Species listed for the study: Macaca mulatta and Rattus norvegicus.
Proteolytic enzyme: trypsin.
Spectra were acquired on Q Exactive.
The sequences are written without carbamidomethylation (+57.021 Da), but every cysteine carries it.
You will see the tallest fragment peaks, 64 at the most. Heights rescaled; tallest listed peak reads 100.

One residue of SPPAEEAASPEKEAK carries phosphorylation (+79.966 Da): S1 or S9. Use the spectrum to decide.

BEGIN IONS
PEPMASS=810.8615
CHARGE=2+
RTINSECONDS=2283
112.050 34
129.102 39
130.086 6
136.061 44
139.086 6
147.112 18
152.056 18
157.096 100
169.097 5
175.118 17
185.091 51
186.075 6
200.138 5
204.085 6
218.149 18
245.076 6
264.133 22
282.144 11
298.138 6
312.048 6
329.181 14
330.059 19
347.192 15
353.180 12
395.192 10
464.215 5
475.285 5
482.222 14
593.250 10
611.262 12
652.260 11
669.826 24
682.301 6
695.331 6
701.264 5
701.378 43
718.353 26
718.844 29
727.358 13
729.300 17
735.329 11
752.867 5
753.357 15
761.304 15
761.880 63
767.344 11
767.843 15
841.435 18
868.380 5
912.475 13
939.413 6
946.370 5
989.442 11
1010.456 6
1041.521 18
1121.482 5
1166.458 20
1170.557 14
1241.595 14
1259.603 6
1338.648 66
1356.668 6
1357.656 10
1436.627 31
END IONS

The observation of b2 at 185.091, b5 at 482.222 and y13 at 1436.627 is consistent with S9 and inconsistent with S1. It is on S9, making the peptide SPPAEEAAS[Phospho]PEKEAK.

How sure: 99%
Peaks accounted for: 129.102 = y1-H2O | 130.086 = y1-NH3 | 147.112 = y1 | 157.096 = a2 | 169.097 = internal PA | 185.091 = b2 | 200.138 = y2-H2O | 218.149 = y2 | 264.133 = b3-H2O | 282.144 = b3 | 298.138 = internal PAE | 329.181 = y3-H2O | 347.192 = y3 | 353.180 = b4 | 395.192 = internal PPAE | 464.215 = b5-H2O | 475.285 = y4 | 482.222 = b5 | 593.250 = b6-H2O | 611.262 = b6 | 669.826 = y13-H3PO4 2+ | 682.301 = b7 | 701.378 = y6 | 718.353 = y14-H3PO4 2+ | 729.300 = b14-NH3 2+ | 735.329 = b8-H2O | 767.344 = y14 2+ | 767.843 = y14 2+ iso1 | 841.435 = y8-H3PO4 | 868.380 = y7 | 912.475 = y9-H3PO4 | 939.413 = y8 | 1010.456 = y9 | 1041.521 = y10-H3PO4 | 1121.482 = y10-H2O | 1170.557 = y11-H3PO4 | 1241.595 = y12-H3PO4 | 1338.648 = y13-H3PO4 | 1436.627 = y13